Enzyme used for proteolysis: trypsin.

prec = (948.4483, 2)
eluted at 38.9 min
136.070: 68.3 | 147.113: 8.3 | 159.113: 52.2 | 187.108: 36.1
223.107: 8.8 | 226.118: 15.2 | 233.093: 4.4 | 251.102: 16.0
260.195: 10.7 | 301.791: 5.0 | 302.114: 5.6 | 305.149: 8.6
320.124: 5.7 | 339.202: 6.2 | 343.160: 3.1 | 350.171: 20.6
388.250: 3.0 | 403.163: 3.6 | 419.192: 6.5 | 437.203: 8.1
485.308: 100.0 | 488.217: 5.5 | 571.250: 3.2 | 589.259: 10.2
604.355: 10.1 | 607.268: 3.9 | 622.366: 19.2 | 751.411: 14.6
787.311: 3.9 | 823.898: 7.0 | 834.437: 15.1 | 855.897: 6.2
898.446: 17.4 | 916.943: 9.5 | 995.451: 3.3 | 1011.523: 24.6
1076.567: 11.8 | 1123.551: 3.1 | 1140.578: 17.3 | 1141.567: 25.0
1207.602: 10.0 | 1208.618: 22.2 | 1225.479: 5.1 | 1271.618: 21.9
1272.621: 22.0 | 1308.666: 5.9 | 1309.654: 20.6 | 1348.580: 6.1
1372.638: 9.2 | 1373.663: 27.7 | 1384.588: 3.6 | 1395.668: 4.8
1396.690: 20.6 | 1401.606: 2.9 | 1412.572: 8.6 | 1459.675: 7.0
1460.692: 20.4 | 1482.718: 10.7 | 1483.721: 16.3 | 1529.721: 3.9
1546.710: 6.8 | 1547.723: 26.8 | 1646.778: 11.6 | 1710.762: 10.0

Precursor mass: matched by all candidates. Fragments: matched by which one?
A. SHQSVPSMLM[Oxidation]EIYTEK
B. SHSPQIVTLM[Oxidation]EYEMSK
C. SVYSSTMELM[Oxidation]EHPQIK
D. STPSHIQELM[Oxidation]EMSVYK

Best fit: C
b and y ions matched to peaks: 1 for A, 1 for B, 16 for C and 1 for D.

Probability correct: 0.99
Matched peaks:
- 147.113: y1
- 260.195: y2
- 388.250: y3
- 485.308: y4
- 622.366: y5
- 751.411: y6
- 898.446: y7
- 1011.523: y8
- 1140.578: y9
- 1271.618: y10
- 1372.638: y11
- 1459.675: y12
- 1546.710: y13
- 187.108: b2
- 350.171: b3
- 437.203: b4
- 1076.567: y9-CH4SO
- 1123.551: y9-NH3
- 1308.666: y11-CH4SO
- 1482.718: y13-CH4SO
- 1529.721: y13-NH3
- 419.192: b4-H2O
- 607.268: b6-H2O
- 159.113: a2
- 223.107: int. YS-CO
- 226.118: int. PQ
- 233.093: int. TM
- 251.102: int. YS
- 339.202: int. PQI
- 1272.621: y10 isotope
- 1483.721: y13-CH4SO isotope